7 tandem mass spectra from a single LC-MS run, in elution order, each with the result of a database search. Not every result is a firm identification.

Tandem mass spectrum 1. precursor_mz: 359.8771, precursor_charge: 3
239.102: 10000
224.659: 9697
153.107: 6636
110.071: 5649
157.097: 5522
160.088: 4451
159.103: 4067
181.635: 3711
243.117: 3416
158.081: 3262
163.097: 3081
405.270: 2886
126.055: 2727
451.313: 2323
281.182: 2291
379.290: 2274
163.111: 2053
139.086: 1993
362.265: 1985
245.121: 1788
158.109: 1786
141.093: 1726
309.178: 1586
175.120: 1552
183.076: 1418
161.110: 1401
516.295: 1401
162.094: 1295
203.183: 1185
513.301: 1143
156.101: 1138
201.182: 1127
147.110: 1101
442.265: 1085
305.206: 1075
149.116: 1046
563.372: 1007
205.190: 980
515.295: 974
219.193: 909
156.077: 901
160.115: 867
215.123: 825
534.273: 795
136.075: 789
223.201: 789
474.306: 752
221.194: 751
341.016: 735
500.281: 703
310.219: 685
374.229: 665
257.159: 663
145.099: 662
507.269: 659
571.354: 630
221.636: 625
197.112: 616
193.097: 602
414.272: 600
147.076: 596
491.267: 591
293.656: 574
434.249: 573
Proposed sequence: [+304.2054]-SDPSIVR
Probability: 85%
Not ruled out: none
Fragment assignments:
239.102: 10000 [unassigned]
224.659: 9697 [unassigned]
153.107: 6636 [unassigned]
110.071: 5649 [unassigned]
157.097: 5522 [unassigned]
160.088: 4451 [unassigned]
159.103: 4067 [unassigned]
181.635: 3711 [unassigned]
243.117: 3416 [unassigned]
158.081: 3262 [unassigned]
163.097: 3081 [unassigned]
405.270: 2886 [unassigned]
126.055: 2727 [unassigned]
451.313: 2323 [unassigned]
281.182: 2291 [unassigned]
379.290: 2274 [unassigned]
163.111: 2053 [unassigned]
139.086: 1993 [unassigned]
362.265: 1985 [unassigned]
245.121: 1788 [unassigned]
158.109: 1786 [unassigned]
141.093: 1726 [unassigned]
309.178: 1586 [unassigned]
175.120: 1552 [y1]
183.076: 1418 [unassigned]
161.110: 1401 [unassigned]
516.295: 1401 [unassigned]
162.094: 1295 [unassigned]
203.183: 1185 [unassigned]
513.301: 1143 [unassigned]
156.101: 1138 [unassigned]
201.182: 1127 [unassigned]
147.110: 1101 [unassigned]
442.265: 1085 [unassigned]
305.206: 1075 [unassigned]
149.116: 1046 [unassigned]
563.372: 1007 [unassigned]
205.190: 980 [unassigned]
515.295: 974 [unassigned]
219.193: 909 [unassigned]
156.077: 901 [unassigned]
160.115: 867 [unassigned]
215.123: 825 [unassigned]
534.273: 795 [unassigned]
136.075: 789 [unassigned]
223.201: 789 [unassigned]
474.306: 752 [y4]
221.194: 751 [unassigned]
341.016: 735 [unassigned]
500.281: 703 [unassigned]
310.219: 685 [unassigned]
374.229: 665 [unassigned]
257.159: 663 [y2-NH3]
145.099: 662 [unassigned]
507.269: 659 [b2]
571.354: 630 [y5]
221.636: 625 [unassigned]
197.112: 616 [unassigned]
193.097: 602 [unassigned]
414.272: 600 [unassigned]
147.076: 596 [unassigned]
491.267: 591 [unassigned]
293.656: 574 [unassigned]
434.249: 573 [unassigned]

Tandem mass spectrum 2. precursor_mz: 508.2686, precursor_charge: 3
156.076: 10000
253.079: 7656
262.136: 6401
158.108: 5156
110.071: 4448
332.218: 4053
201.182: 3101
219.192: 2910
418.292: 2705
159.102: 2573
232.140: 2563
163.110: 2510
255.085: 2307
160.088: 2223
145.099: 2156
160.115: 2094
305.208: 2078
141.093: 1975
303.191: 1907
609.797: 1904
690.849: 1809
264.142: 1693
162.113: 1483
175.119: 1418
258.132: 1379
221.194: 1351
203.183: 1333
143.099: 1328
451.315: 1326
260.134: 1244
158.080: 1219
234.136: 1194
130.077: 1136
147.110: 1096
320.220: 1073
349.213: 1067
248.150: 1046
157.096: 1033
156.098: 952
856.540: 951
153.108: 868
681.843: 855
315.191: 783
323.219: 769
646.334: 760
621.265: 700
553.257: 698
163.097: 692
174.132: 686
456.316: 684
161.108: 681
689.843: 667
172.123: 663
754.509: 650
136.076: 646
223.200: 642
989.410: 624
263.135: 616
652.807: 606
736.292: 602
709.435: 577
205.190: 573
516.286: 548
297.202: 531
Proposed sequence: [+304.2054]-LVGGRDEMEGR
Probability: 90%
Not ruled out: none
Fragment assignments:
156.076: 10000 [unassigned]
253.079: 7656 [unassigned]
262.136: 6401 [unassigned]
158.108: 5156 [unassigned]
110.071: 4448 [unassigned]
332.218: 4053 [unassigned]
201.182: 3101 [unassigned]
219.192: 2910 [unassigned]
418.292: 2705 [b1]
159.102: 2573 [unassigned]
232.140: 2563 [y2]
163.110: 2510 [unassigned]
255.085: 2307 [unassigned]
160.088: 2223 [unassigned]
145.099: 2156 [unassigned]
160.115: 2094 [unassigned]
305.208: 2078 [unassigned]
141.093: 1975 [unassigned]
303.191: 1907 [unassigned]
609.797: 1904 [unassigned]
690.849: 1809 [unassigned]
264.142: 1693 [unassigned]
162.113: 1483 [unassigned]
175.119: 1418 [y1]
258.132: 1379 [unassigned]
221.194: 1351 [unassigned]
203.183: 1333 [unassigned]
143.099: 1328 [unassigned]
451.315: 1326 [unassigned]
260.134: 1244 [unassigned]
158.080: 1219 [unassigned]
234.136: 1194 [unassigned]
130.077: 1136 [unassigned]
147.110: 1096 [unassigned]
320.220: 1073 [unassigned]
349.213: 1067 [unassigned]
248.150: 1046 [unassigned]
157.096: 1033 [unassigned]
156.098: 952 [unassigned]
856.540: 951 [unassigned]
153.108: 868 [unassigned]
681.843: 855 [unassigned]
315.191: 783 [unassigned]
323.219: 769 [unassigned]
646.334: 760 [b9²⁺]
621.265: 700 [y5]
553.257: 698 [y10²⁺]
163.097: 692 [unassigned]
174.132: 686 [unassigned]
456.316: 684 [unassigned]
161.108: 681 [unassigned]
689.843: 667 [unassigned]
172.123: 663 [unassigned]
754.509: 650 [unassigned]
136.076: 646 [unassigned]
223.200: 642 [unassigned]
989.410: 624 [y9-NH3]
263.135: 616 [unassigned]
652.807: 606 [unassigned]
736.292: 602 [y6]
709.435: 577 [unassigned]
205.190: 573 [unassigned]
516.286: 548 [b7²⁺]
297.202: 531 [unassigned]

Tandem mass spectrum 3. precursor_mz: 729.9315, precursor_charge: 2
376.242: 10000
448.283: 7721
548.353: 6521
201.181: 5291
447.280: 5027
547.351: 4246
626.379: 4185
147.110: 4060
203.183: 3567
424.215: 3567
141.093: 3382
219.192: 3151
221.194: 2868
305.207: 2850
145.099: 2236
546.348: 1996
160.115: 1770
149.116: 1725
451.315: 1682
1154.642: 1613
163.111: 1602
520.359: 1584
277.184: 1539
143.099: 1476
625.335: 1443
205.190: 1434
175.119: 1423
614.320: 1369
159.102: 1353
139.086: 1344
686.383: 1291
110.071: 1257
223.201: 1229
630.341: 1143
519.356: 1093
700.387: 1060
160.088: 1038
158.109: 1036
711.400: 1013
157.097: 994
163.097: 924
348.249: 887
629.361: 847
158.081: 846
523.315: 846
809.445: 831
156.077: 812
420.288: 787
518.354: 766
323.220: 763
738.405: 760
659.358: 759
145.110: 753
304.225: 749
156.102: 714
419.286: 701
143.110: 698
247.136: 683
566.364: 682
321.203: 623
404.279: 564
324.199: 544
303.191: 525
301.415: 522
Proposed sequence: [+304.2054]-AFTNAAQK[+304.2054]
Probability: 90%
Not ruled out: none
Fragment assignments:
376.242: 10000 [unassigned]
448.283: 7721 [unassigned]
548.353: 6521 [unassigned]
201.181: 5291 [unassigned]
447.280: 5027 [unassigned]
547.351: 4246 [unassigned]
626.379: 4185 [unassigned]
147.110: 4060 [unassigned]
203.183: 3567 [unassigned]
424.215: 3567 [unassigned]
141.093: 3382 [unassigned]
219.192: 3151 [unassigned]
221.194: 2868 [unassigned]
305.207: 2850 [unassigned]
145.099: 2236 [unassigned]
546.348: 1996 [unassigned]
160.115: 1770 [unassigned]
149.116: 1725 [unassigned]
451.315: 1682 [y1]
1154.642: 1613 [unassigned]
163.111: 1602 [unassigned]
520.359: 1584 [unassigned]
277.184: 1539 [unassigned]
143.099: 1476 [unassigned]
625.335: 1443 [unassigned]
205.190: 1434 [unassigned]
175.119: 1423 [unassigned]
614.320: 1369 [unassigned]
159.102: 1353 [unassigned]
139.086: 1344 [unassigned]
686.383: 1291 [unassigned]
110.071: 1257 [unassigned]
223.201: 1229 [unassigned]
630.341: 1143 [unassigned]
519.356: 1093 [unassigned]
700.387: 1060 [unassigned]
160.088: 1038 [unassigned]
158.109: 1036 [unassigned]
711.400: 1013 [unassigned]
157.097: 994 [unassigned]
163.097: 924 [unassigned]
348.249: 887 [a1]
629.361: 847 [unassigned]
158.081: 846 [unassigned]
523.315: 846 [b2]
809.445: 831 [b5]
156.077: 812 [unassigned]
420.288: 787 [unassigned]
518.354: 766 [unassigned]
323.220: 763 [unassigned]
738.405: 760 [b4]
659.358: 759 [unassigned]
145.110: 753 [unassigned]
304.225: 749 [unassigned]
156.102: 714 [unassigned]
419.286: 701 [unassigned]
143.110: 698 [unassigned]
247.136: 683 [unassigned]
566.364: 682 [unassigned]
321.203: 623 [unassigned]
404.279: 564 [unassigned]
324.199: 544 [unassigned]
303.191: 525 [unassigned]
301.415: 522 [unassigned]

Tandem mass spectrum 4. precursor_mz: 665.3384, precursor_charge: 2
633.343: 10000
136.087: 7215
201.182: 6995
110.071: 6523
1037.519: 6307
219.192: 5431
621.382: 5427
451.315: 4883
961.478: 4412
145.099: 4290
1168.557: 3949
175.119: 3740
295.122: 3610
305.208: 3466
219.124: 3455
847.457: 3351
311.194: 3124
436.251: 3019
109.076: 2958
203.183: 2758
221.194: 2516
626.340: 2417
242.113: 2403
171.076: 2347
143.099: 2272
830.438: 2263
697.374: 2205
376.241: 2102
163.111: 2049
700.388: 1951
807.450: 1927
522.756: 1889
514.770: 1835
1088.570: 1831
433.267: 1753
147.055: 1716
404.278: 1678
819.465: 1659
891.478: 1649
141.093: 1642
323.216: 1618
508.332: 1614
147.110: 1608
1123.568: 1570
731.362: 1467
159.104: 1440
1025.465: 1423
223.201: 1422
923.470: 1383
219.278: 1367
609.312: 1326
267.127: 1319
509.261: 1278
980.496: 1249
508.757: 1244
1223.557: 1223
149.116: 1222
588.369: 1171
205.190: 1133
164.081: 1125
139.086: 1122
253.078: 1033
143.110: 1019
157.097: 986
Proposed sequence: [+304.2054]-MVGIESM[+15.9949]SR
Probability: 70%
Not ruled out: [+304.2054]-M[+15.9949]VGIESMSR - 15%
The site of the modification is ambiguous.
Fragment assignments for the leading candidate:
633.343: 10000 [prec-CH4SO²⁺]
136.087: 7215 [unassigned]
201.182: 6995 [unassigned]
110.071: 6523 [unassigned]
1037.519: 6307 [unassigned]
219.192: 5431 [unassigned]
621.382: 5427 [unassigned]
451.315: 4883 [unassigned]
961.478: 4412 [unassigned]
145.099: 4290 [unassigned]
1168.557: 3949 [unassigned]
175.119: 3740 [y1]
295.122: 3610 [unassigned]
305.208: 3466 [unassigned]
219.124: 3455 [unassigned]
847.457: 3351 [unassigned]
311.194: 3124 [unassigned]
436.251: 3019 [b1]
109.076: 2958 [unassigned]
203.183: 2758 [unassigned]
221.194: 2516 [unassigned]
626.340: 2417 [unassigned]
242.113: 2403 [unassigned]
171.076: 2347 [unassigned]
143.099: 2272 [unassigned]
830.438: 2263 [y8-CH4SO]
697.374: 2205 [unassigned]
376.241: 2102 [unassigned]
163.111: 2049 [unassigned]
700.388: 1951 [unassigned]
807.450: 1927 [unassigned]
522.756: 1889 [unassigned]
514.770: 1835 [unassigned]
1088.570: 1831 [unassigned]
433.267: 1753 [unassigned]
147.055: 1716 [unassigned]
404.278: 1678 [unassigned]
819.465: 1659 [unassigned]
891.478: 1649 [unassigned]
141.093: 1642 [unassigned]
323.216: 1618 [unassigned]
508.332: 1614 [unassigned]
147.110: 1608 [unassigned]
1123.568: 1570 [unassigned]
731.362: 1467 [unassigned]
159.104: 1440 [unassigned]
1025.465: 1423 [unassigned]
223.201: 1422 [unassigned]
923.470: 1383 [unassigned]
219.278: 1367 [unassigned]
609.312: 1326 [unassigned]
267.127: 1319 [unassigned]
509.261: 1278 [unassigned]
980.496: 1249 [unassigned]
508.757: 1244 [unassigned]
1223.557: 1223 [unassigned]
149.116: 1222 [unassigned]
588.369: 1171 [unassigned]
205.190: 1133 [unassigned]
164.081: 1125 [unassigned]
139.086: 1122 [unassigned]
253.078: 1033 [unassigned]
143.110: 1019 [unassigned]
157.097: 986 [unassigned]

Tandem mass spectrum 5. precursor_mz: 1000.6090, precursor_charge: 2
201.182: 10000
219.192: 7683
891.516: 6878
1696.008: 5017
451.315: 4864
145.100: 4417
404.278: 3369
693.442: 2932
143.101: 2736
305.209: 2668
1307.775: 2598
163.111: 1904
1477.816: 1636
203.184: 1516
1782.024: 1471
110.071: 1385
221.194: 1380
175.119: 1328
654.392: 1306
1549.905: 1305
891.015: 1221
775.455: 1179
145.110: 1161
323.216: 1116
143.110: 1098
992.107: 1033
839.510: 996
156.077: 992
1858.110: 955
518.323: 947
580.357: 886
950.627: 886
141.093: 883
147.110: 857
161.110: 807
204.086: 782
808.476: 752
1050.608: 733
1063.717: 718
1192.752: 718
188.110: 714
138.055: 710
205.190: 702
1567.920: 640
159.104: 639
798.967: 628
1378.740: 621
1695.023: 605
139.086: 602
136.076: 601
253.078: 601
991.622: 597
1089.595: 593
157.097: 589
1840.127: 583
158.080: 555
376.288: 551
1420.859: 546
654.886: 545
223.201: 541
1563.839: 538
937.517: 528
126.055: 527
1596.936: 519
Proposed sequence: [+304.2054]-VNK[+304.2054]LEDLEK[+304.2054]
Probability: 99%
Not ruled out: none
Fragment assignments:
201.182: 10000 [unassigned]
219.192: 7683 [unassigned]
891.516: 6878 [unassigned]
1696.008: 5017 [unassigned]
451.315: 4864 [y1]
145.100: 4417 [unassigned]
404.278: 3369 [b1]
693.442: 2932 [y3]
143.101: 2736 [unassigned]
305.209: 2668 [unassigned]
1307.775: 2598 [b6]
163.111: 1904 [unassigned]
1477.816: 1636 [unassigned]
203.184: 1516 [unassigned]
1782.024: 1471 [unassigned]
110.071: 1385 [unassigned]
221.194: 1380 [unassigned]
175.119: 1328 [unassigned]
654.392: 1306 [b6²⁺]
1549.905: 1305 [b8]
891.015: 1221 [unassigned]
775.455: 1179 [b8²⁺]
145.110: 1161 [unassigned]
323.216: 1116 [unassigned]
143.110: 1098 [unassigned]
992.107: 1033 [prec-NH3²⁺]
839.510: 996 [unassigned]
156.077: 992 [unassigned]
1858.110: 955 [unassigned]
518.323: 947 [b2]
580.357: 886 [y2]
950.627: 886 [b3]
141.093: 883 [unassigned]
147.110: 857 [unassigned]
161.110: 807 [unassigned]
204.086: 782 [unassigned]
808.476: 752 [y4]
1050.608: 733 [y6]
1063.717: 718 [b4]
1192.752: 718 [b5]
188.110: 714 [unassigned]
138.055: 710 [unassigned]
205.190: 702 [unassigned]
1567.920: 640 [unassigned]
159.104: 639 [unassigned]
798.967: 628 [y8²⁺]
1378.740: 621 [unassigned]
1695.023: 605 [unassigned]
139.086: 602 [unassigned]
136.076: 601 [unassigned]
253.078: 601 [unassigned]
991.622: 597 [prec-H2O²⁺]
1089.595: 593 [unassigned]
157.097: 589 [unassigned]
1840.127: 583 [unassigned]
158.080: 555 [unassigned]
376.288: 551 [a1]
1420.859: 546 [b7]
654.886: 545 [unassigned]
223.201: 541 [unassigned]
1563.839: 538 [unassigned]
937.517: 528 [y5]
126.055: 527 [unassigned]
1596.936: 519 [y8]

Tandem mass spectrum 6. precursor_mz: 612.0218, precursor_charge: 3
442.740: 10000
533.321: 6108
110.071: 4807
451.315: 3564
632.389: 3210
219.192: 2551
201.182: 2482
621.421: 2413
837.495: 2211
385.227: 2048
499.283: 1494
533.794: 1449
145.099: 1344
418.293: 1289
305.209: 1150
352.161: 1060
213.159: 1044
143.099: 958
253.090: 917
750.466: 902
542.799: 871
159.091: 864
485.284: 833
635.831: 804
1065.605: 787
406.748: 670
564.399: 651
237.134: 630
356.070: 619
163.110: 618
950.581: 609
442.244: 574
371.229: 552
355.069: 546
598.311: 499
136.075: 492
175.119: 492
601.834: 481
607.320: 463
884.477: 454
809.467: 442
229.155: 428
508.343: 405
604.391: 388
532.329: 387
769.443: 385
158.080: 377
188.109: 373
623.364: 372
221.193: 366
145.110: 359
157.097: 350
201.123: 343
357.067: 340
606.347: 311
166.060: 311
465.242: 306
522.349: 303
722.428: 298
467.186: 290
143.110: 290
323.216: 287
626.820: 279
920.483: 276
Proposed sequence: [+304.2054]-IDVHDLSEGLK[+304.2054]
Probability: 99%
Not ruled out: none
Fragment assignments:
442.740: 10000 [b5²⁺]
533.321: 6108 [b2]
110.071: 4807 [Imm-H]
451.315: 3564 [y1]
632.389: 3210 [b3]
219.192: 2551 [unassigned]
201.182: 2482 [unassigned]
621.421: 2413 [y3]
837.495: 2211 [y5]
385.227: 2048 [b4²⁺]
499.283: 1494 [b6²⁺]
533.794: 1449 [b7-H2O²⁺]
145.099: 1344 [unassigned]
418.293: 1289 [b1]
305.209: 1150 [cleaved tag]
352.161: 1060 [int DVH]
213.159: 1044 [unassigned]
143.099: 958 [unassigned]
253.090: 917 [int HD]
750.466: 902 [y4]
542.799: 871 [b7²⁺]
159.091: 864 [unassigned]
485.284: 833 [unassigned]
635.831: 804 [b9²⁺]
1065.605: 787 [y7]
406.748: 670 [unassigned]
564.399: 651 [y2]
237.134: 630 [int VH]
356.070: 619 [unassigned]
163.110: 618 [unassigned]
950.581: 609 [y6]
442.244: 574 [unassigned]
371.229: 552 [unassigned]
355.069: 546 [unassigned]
598.311: 499 [b8-H2O²⁺]
136.075: 492 [unassigned]
175.119: 492 [unassigned]
601.834: 481 [y8²⁺]
607.320: 463 [b8²⁺]
884.477: 454 [b5]
809.467: 442 [unassigned]
229.155: 428 [unassigned]
508.343: 405 [unassigned]
604.391: 388 [a3]
532.329: 387 [unassigned]
769.443: 385 [b4]
158.080: 377 [unassigned]
188.109: 373 [unassigned]
623.364: 372 [unassigned]
221.193: 366 [unassigned]
145.110: 359 [unassigned]
157.097: 350 [unassigned]
201.123: 343 [int LS]
357.067: 340 [unassigned]
606.347: 311 [prec-NH3³⁺]
166.060: 311 [unassigned]
465.242: 306 [int VHDL]
522.349: 303 [unassigned]
722.428: 298 [unassigned]
467.186: 290 [int DVHD]
143.110: 290 [unassigned]
323.216: 287 [unassigned]
626.820: 279 [b9-H2O²⁺]
920.483: 276 [unassigned]

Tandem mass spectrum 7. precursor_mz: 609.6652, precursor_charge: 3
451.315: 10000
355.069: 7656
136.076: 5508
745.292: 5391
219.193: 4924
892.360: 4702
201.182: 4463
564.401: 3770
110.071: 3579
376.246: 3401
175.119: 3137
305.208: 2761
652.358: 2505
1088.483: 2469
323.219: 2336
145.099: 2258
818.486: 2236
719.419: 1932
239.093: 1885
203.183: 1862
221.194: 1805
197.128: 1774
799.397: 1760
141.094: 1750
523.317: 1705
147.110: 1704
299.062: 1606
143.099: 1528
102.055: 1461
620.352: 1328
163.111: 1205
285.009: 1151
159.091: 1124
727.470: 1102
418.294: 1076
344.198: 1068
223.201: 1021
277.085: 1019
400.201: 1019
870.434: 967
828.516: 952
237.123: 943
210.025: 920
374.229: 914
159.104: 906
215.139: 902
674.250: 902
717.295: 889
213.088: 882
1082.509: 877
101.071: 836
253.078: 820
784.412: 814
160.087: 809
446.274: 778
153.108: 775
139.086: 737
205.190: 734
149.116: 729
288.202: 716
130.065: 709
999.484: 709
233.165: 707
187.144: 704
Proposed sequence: [+304.2054]-AFEM[+15.9949]AETYIK[+304.2054]
Probability: 99%
Not ruled out: none
Fragment assignments:
451.315: 10000 [y1]
355.069: 7656 [unassigned]
136.076: 5508 [Imm-Y]
745.292: 5391 [unassigned]
219.193: 4924 [unassigned]
892.360: 4702 [unassigned]
201.182: 4463 [unassigned]
564.401: 3770 [y2]
110.071: 3579 [unassigned]
376.246: 3401 [b1]
175.119: 3137 [unassigned]
305.208: 2761 [unassigned]
652.358: 2505 [b3]
1088.483: 2469 [unassigned]
323.219: 2336 [unassigned]
145.099: 2258 [unassigned]
818.486: 2236 [unassigned]
719.419: 1932 [unassigned]
239.093: 1885 [unassigned]
203.183: 1862 [unassigned]
221.194: 1805 [unassigned]
197.128: 1774 [unassigned]
799.397: 1760 [b4]
141.094: 1750 [unassigned]
523.317: 1705 [b2]
147.110: 1704 [unassigned]
299.062: 1606 [unassigned]
143.099: 1528 [unassigned]
102.055: 1461 [Imm-E]
620.352: 1328 [unassigned]
163.111: 1205 [unassigned]
285.009: 1151 [unassigned]
159.091: 1124 [unassigned]
727.470: 1102 [y3]
418.294: 1076 [unassigned]
344.198: 1068 [unassigned]
223.201: 1021 [unassigned]
277.085: 1019 [unassigned]
400.201: 1019 [unassigned]
870.434: 967 [b5]
828.516: 952 [y4]
237.123: 943 [unassigned]
210.025: 920 [unassigned]
374.229: 914 [unassigned]
159.104: 906 [unassigned]
215.139: 902 [unassigned]
674.250: 902 [unassigned]
717.295: 889 [unassigned]
213.088: 882 [unassigned]
1082.509: 877 [b7-H2O]
101.071: 836 [unassigned]
253.078: 820 [unassigned]
784.412: 814 [unassigned]
160.087: 809 [unassigned]
446.274: 778 [unassigned]
153.108: 775 [unassigned]
139.086: 737 [unassigned]
205.190: 734 [unassigned]
149.116: 729 [unassigned]
288.202: 716 [unassigned]
130.065: 709 [unassigned]
999.484: 709 [b6]
233.165: 707 [unassigned]
187.144: 704 [unassigned]

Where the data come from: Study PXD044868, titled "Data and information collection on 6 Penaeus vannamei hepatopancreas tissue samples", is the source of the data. Taxon: Penaeus vannamei. Protease used: trypsin. Instrument | Q Exactive HF.